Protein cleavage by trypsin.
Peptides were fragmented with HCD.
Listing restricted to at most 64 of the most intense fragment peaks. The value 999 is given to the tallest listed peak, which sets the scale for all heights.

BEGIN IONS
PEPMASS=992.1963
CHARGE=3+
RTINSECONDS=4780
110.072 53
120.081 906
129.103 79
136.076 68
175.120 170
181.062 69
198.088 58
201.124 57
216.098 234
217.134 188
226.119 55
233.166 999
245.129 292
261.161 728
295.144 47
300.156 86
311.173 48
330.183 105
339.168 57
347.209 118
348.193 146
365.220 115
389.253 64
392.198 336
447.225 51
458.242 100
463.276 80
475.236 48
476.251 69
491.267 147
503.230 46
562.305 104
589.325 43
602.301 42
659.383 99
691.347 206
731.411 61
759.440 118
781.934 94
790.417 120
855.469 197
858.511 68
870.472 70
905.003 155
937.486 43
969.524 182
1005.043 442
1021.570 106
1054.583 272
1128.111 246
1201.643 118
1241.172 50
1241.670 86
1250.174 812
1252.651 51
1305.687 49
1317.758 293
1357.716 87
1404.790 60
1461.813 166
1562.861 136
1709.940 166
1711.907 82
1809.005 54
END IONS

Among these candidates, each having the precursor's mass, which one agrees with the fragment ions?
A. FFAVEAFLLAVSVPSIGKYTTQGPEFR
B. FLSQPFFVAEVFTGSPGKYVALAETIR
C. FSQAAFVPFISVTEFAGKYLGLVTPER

Option B.

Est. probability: 0.99
Fragment ions:
120.08 immonium F
136.08 immonium Y
175.12 y1
198.09 SQ-H2O internal
201.12 LS internal
216.10 SQ internal
217.13 PF-CO internal
226.12 QP internal
233.17 a2
245.13 PF internal
261.16 b2
295.14 FF internal
300.16 VAE internal
330.18 b3-H2O
348.19 b3
389.25 y3
392.20 PFF internal
447.23 FVAE internal
458.24 b4-H2O
476.25 b4
491.27 PFFV internal
562.31 PFFVA internal
659.38 y12++
691.35 PFFVAE internal
731.41 y14++
781.93 y15++
855.47 y16++
905.00 y17++
969.52 y18++
1005.04 y19++
1054.58 y20++
1128.11 y21++
1201.64 y22++
1241.17 y23-H2O++
1241.67 y23-NH3++
1250.17 y23++
1305.69 y24-NH3++
1317.76 y12
1357.72 y25++
1404.79 y13
1461.81 y14
1562.86 y15
1709.94 y16
1809.01 y17